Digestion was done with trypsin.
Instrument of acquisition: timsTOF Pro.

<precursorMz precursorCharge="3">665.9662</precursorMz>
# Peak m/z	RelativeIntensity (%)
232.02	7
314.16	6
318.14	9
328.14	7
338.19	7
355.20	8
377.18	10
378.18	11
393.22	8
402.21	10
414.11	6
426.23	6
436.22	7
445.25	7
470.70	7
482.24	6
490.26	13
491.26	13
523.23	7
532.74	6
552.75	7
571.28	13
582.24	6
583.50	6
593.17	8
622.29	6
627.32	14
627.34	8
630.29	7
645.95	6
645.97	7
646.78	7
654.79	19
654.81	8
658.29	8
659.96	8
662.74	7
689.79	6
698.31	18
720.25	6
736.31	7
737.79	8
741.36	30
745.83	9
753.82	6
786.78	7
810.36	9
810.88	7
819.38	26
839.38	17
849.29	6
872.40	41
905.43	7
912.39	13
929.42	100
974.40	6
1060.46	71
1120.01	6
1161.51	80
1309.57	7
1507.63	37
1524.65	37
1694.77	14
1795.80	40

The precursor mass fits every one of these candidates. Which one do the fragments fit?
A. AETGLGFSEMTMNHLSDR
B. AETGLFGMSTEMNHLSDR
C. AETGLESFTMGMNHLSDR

AETGLESFTMGMNHLSDR, candidate C. The matched b and y ions number 12 for A, 11 for B and 16 for C.

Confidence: 0.99
Annotation: 929.42: y8 | 1161.51: y10 | 1060.46: y9 | 872.40: y7 | 1795.80: y16 | 1524.65: y13 | 1507.63: y13-NH3 | 741.36: y6 | 819.38: y14++ | 654.79: y11++ | 698.31: y12++ | 839.38: y15-NH3++ | 627.32: y5 | 1694.77: y15 | 912.39: y8-NH3 | 490.26: y4 | 377.18: y3 | 810.36: b15++ | 659.96: precursor-H2O+++ | 689.79: y12-NH3++ | 753.82: b14++